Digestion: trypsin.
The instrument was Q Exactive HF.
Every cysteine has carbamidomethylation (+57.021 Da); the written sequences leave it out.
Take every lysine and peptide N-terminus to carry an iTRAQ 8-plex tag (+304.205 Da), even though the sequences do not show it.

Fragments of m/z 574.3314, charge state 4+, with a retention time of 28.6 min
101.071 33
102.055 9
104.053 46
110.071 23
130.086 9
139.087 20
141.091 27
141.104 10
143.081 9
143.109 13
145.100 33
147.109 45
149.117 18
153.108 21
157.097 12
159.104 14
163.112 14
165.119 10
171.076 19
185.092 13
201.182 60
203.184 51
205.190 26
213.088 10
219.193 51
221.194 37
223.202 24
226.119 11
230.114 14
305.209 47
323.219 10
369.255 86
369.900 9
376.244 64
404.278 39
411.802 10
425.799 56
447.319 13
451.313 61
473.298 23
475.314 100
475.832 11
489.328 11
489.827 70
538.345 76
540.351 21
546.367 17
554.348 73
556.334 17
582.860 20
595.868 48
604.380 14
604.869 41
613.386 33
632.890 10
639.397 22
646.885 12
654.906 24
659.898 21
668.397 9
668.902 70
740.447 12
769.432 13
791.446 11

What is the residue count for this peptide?
It contains 12 residues.

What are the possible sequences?
KLQETQMSTTSK
P(correct): 99%

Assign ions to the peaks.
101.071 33 imm. Q
102.055 9 imm. E
104.053 46 imm. M
110.071 23 none
130.086 9 none
139.087 20 none
141.091 27 none
141.104 10 none
143.081 9 none
143.109 13 none
145.100 33 none
147.109 45 none
149.117 18 none
153.108 21 none
157.097 12 none
159.104 14 none
163.112 14 none
165.119 10 none
171.076 19 none
185.092 13 none
201.182 60 none
203.184 51 none
205.190 26 none
213.088 10 none
219.193 51 none
221.194 37 none
223.202 24 none
226.119 11 none
230.114 14 none
305.209 47 intact tag
323.219 10 none
369.255 86 b1++
369.900 9 none
376.244 64 none
404.278 39 none
411.802 10 none
425.799 56 b2++
447.319 13 none
451.313 61 y1
473.298 23 none
475.314 100 none
475.832 11 none
489.328 11 none
489.827 70 b3++
538.345 76 y2
540.351 21 none
546.367 17 none
554.348 73 b4++
556.334 17 none
582.860 20 none
595.868 48 b5-H2O++
604.380 14 none
604.869 41 b5++
613.386 33 none
632.890 10 none
639.397 22 y3
646.885 12 none
654.906 24 none
659.898 21 b6-H2O++
668.397 9 none
668.902 70 b6++
740.447 12 y4
769.432 13 b8-NH3++
791.446 11 none

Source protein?
Homeobox protein cut-like (CUX1, A0A452DZ00), residues 157 to 168; it is shared, with other genes numbering 5.

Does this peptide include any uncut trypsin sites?
Yes, 1; the enzyme did not cut after K1.